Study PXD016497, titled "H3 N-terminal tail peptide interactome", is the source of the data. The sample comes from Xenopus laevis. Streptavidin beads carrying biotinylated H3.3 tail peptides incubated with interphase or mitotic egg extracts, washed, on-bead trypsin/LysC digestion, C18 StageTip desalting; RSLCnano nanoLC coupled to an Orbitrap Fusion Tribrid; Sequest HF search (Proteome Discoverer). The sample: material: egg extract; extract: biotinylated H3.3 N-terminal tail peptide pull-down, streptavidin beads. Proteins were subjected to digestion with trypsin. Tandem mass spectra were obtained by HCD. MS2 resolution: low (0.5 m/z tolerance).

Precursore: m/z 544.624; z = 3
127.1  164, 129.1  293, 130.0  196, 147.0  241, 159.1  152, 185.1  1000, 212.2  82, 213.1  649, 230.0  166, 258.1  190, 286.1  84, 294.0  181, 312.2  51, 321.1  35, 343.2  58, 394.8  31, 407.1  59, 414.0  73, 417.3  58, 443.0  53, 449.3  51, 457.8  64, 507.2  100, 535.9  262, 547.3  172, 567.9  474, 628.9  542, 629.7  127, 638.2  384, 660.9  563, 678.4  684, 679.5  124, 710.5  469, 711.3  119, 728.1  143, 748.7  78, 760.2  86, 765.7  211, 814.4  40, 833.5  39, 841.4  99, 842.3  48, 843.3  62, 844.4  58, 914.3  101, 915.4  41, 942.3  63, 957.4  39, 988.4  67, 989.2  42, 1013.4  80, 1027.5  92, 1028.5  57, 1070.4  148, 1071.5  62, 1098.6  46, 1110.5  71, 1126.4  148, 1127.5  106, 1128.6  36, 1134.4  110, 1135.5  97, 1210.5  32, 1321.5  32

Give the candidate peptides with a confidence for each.
LVVWGEDRQAALM(+15.99)K
Certainty: very strong

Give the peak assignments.
mz,ion
129.1,y1-H2O
147.0,y1
159.1,Imm-W
185.1,a2
213.1,b2
294.0,y2
312.2,b3
407.1,y3
417.3,y7^2+
507.2,y13^3+
567.9,y10^2+
660.9,y11^2+
710.5,y12^2+
760.2,y13^2+
833.5,y7
1134.4,y10
1135.5,y10 isotope

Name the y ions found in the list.
y1, y2, y3, y7, y10, y11, y12 and y13.

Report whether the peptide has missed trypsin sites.
The enzyme failed to cut after R8, giving a count of 1.